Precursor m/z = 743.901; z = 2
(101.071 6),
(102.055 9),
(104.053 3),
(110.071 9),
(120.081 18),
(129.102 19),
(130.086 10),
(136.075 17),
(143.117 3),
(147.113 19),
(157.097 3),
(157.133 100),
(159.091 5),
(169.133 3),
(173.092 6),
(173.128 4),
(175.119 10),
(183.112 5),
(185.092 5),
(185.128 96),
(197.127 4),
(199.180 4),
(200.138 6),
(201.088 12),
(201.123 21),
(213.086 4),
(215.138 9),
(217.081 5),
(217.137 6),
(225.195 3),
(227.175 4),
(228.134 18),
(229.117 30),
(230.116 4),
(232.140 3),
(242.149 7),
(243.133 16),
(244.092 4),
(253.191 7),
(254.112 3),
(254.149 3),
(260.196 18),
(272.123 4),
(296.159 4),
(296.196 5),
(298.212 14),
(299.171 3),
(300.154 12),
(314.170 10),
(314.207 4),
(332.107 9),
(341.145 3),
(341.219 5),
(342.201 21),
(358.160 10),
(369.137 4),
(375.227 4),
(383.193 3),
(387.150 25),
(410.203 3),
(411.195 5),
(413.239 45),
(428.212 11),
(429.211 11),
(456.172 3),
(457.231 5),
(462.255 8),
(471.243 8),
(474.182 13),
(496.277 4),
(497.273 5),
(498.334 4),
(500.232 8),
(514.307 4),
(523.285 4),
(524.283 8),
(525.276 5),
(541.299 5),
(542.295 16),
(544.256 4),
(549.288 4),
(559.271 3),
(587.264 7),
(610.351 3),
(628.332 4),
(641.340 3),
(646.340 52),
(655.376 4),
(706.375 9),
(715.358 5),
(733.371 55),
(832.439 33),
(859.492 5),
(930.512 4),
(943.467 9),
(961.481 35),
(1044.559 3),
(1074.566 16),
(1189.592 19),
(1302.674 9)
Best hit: AILDIEVSPSSDIK [50%]; else ALLDIEVSPSSDIK [50%]
Precursor neutral mass: 1485.787 Da
Marked peaks, assuming the first: Imm-E at 102.055; y1-H2O at 129.102; y1-NH3 at 130.086; y1 at 147.113; int SP-CO at 157.097; a2 at 157.133; int SP at 185.092; b2 at 185.128; int IL-CO at 199.180; int LD-CO at 201.123; int IE-CO at 215.138; int IL at 227.175; int LD at 229.117; int IE at 243.133; int SPS-H2O at 254.112; y2 at 260.196; int SPS at 272.123; b3 at 298.212; int ILD at 342.201; int DIE at 358.160; y3 at 375.227; int PSSD at 387.150; b4 at 413.239; int DIEV at 457.231; y4 at 462.255; int LDIE at 471.243; int PSSDI at 500.232; y5 at 549.288; y6-H2O at 628.332; y6 at 646.340; y7-H2O at 715.358; y7 at 733.371; y8 at 832.439; y9-H2O at 943.467; y9 at 961.481; y10 at 1074.566; y11 at 1189.592; y12 at 1302.674

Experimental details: Organism: Prorocentrum donghaiense. Recorded for this sample: material: cells (field phytoplankton); setting: coastal sea, dinoflagellate bloom area; extract: tryptic peptides, high-pH reversed-phase fraction. Enzymatic digestion was performed using trypsin. Instrument = Q Exactive HF; fragmentation = HCD.